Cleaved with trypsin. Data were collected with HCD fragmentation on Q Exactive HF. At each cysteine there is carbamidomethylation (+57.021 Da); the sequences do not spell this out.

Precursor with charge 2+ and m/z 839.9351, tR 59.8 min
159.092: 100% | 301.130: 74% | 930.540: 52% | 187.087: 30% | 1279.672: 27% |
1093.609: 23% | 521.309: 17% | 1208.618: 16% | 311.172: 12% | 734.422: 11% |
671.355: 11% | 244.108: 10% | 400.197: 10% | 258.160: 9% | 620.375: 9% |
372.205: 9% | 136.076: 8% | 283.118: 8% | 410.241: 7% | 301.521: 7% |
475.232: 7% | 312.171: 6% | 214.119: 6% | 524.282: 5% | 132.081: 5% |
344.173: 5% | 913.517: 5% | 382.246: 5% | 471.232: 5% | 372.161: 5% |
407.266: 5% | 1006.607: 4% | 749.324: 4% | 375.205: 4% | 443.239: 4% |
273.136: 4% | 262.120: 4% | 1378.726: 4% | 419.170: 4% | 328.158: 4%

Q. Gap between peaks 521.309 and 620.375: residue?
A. Peak-to-peak difference 99.066; matches valine (V), residue mass 99.068.

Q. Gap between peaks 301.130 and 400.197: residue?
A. Gap: 99.067 | Match: valine (V) | Residue mass: 99.068

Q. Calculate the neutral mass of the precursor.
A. 1677.856 Da, where the mass equals 2 times (m/z − 1.00728).

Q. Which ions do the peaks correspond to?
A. y3 +FIK (407.27) | y4 +N (521.31) | y5 +V (620.38) | y6 +N (734.42) | y8 +PV (930.54) | y9 +Y (1093.61) | y10 +D (1208.62) | y11 +A (1279.67) | y12 +V (1378.73) | b3 +GGW (301.13) | b4 +V (400.20) | b5 +A (471.23) | b7 +DY (749.32) | y8-NH3 (913.52) | b3-H2O (283.12) | a3 (273.14) | a4 (372.21) | a5 (443.24) | VN internal (214.12) | GW internal (244.11) | NF internal (262.12) | PVN internal (311.17) | NFI internal (375.21) | PVNV internal (410.24) | NVNF internal (475.23) | PVNVN internal (524.28) | PVNVNF internal (671.36) | Imm-Y (136.08) | Imm-W (159.09)

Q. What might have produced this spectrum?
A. GGWVADYPVNVNFIK, probability 99%

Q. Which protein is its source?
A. ABC transporter substrate-binding protein (OGH68_23870, A0ABY6IDD0), residues 437 to 451.